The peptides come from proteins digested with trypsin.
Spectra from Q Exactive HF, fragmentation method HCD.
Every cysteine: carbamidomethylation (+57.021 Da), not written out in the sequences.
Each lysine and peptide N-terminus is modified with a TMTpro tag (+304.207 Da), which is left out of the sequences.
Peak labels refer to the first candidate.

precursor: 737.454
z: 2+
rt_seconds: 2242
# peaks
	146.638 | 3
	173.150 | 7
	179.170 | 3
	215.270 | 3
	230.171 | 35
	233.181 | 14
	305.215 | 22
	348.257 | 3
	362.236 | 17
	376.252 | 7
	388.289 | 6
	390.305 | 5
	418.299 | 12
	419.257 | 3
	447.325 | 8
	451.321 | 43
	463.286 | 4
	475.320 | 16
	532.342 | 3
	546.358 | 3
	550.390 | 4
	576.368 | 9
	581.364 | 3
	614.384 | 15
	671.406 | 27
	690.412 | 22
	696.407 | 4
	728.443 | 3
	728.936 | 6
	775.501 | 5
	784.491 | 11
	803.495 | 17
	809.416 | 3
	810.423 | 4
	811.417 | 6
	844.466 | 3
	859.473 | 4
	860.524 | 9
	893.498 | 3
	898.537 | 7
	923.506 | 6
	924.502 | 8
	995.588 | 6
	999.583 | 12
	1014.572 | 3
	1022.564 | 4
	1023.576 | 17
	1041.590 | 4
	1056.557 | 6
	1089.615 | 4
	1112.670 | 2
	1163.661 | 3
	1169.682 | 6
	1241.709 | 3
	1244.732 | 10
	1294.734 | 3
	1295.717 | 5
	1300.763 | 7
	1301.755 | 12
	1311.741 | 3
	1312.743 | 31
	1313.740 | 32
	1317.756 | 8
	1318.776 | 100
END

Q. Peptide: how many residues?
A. 8 amino acid residues.

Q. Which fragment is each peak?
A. 451.321: y1 +K, 614.384: y2 +Y, 671.406: y3 +G, 784.491: y4 +L, 898.537: y5 +N, 999.583: y6 +T, 1112.670: y7 +I, 362.236: b1 +G, 475.320: b2 +I, 576.368: b3 +T, 690.412: b4 +N, 803.495: b5 +L, 860.524: b6 +G, 1023.576: b7 +Y, 447.325: a2, 775.501: a5, 995.588: a7, 728.443: parent-18^2, 728.936: parent-17^2, 305.215: tag ion

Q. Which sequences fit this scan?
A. GITNLGYK [99%]

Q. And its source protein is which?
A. Alpha-aminoadipic semialdehyde synthase, mitochondrial (AASS, Q9UDR5), residues 49 to 56.